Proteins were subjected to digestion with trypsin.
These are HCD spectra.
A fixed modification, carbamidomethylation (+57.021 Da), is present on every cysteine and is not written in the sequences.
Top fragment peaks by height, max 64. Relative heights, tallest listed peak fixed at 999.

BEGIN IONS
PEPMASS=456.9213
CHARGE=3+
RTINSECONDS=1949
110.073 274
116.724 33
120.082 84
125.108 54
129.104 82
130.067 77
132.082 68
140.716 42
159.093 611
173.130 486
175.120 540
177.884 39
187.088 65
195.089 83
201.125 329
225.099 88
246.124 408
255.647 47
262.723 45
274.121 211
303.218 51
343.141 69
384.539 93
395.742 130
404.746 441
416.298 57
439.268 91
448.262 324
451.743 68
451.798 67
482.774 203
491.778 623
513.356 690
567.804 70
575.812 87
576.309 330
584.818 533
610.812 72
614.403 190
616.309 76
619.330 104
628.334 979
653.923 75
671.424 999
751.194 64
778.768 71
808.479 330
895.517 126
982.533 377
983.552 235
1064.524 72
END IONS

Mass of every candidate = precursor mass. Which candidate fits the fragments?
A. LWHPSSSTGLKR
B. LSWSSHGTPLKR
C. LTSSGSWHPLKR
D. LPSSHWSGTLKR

The answer is B.

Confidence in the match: 0.99
Matched peaks:
175.12 y1
303.22 y2
416.30 y3
513.36 y4
614.40 y5
671.42 y6
808.48 y7
404.75 y7++
895.52 y8
448.26 y8++
491.78 y9++
584.82 y10++
628.33 y11++
201.13 b2
395.74 y7-H2O++
482.77 y9-H2O++
575.81 y10-H2O++
576.31 y10-NH3++
619.33 y11-H2O++
173.13 a2
195.09 internal HG
225.10 internal SH
246.12 internal SW-CO
274.12 internal SW
110.07 immonium H
159.09 immonium W